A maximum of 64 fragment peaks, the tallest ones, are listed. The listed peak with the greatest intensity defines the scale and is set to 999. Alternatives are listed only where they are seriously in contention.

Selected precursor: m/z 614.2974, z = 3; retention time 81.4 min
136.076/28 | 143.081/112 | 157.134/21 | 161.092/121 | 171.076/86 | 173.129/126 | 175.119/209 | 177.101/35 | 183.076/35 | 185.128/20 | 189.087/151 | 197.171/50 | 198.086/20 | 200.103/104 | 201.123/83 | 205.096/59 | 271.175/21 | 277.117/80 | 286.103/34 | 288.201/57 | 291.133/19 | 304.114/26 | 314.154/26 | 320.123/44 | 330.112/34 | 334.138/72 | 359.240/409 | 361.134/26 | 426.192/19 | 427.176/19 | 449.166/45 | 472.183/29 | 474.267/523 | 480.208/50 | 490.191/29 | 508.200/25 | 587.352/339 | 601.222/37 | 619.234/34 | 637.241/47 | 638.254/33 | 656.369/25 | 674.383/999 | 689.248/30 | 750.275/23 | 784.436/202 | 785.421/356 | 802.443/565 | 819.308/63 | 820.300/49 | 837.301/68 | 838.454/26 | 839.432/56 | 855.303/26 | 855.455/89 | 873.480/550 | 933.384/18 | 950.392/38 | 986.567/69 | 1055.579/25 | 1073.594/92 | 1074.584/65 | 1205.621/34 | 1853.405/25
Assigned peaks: 175.119 (y1 +R); 288.201 (y2 +I); 359.240 (y3 +A); 474.267 (y4 +D); 587.352 (y5 +L); 674.383 (y6 +S); 802.443 (y7 +Q); 873.480 (y8 +A); 986.567 (y9 +L); 1073.594 (y10 +S); 189.087 (b2 +ST); 304.114 (b3 +N[+0.9840]); 361.134 (b4 +G); 508.200 (b5 +F); 637.241 (b6 +E); 271.175 (y2-NH3); 656.369 (y6-H2O); 784.436 (y7-H2O); 785.421 (y7-NH3); 1055.579 (y10-H2O); 171.076 (b2-H2O); 286.103 (b3-H2O); 490.191 (b5-H2O); 619.234 (b6-H2O); 750.275 (b7-H2O); 837.301 (b8-H2O); 950.392 (b9-H2O); 161.092 (a2); 480.208 (a5); 157.134 (internal-LA-CO); 173.129 (internal-SL-CO); 177.101 (internal-GF-CO); 185.128 (internal-LA); 200.103 (internal-AQ); 201.123 (internal-SL); 205.096 (internal-GF); 277.117 (internal-FE); 320.123 (internal-N[+0.9840]GF); 334.138 (internal-GFE); 449.166 (internal-N[+0.9840]GFE)
Match: STN[+0.9840]GFEMSLAQSLDAIR
Probability: 99%
Mods: deamidation on N3; Protein match: Aminopeptidase (SMACR_00380, A0A8S8ZP02); Protein's organism: Sordaria macrospora; Observed mass: 1839.870 Da; Order not fixed by the main ion series: S1-T2

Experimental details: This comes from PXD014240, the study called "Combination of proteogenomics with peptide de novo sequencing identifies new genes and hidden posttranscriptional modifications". Species of origin: Sordaria macrospora. Sample conditions: strain: R19027 (wild type); genotype: wild type; genome: PRJNA391581; material: mycelium; time: 7 days; medium: BMM liquid medium; method: trypsin digestion, pH 8. Protein cleavage by trypsin.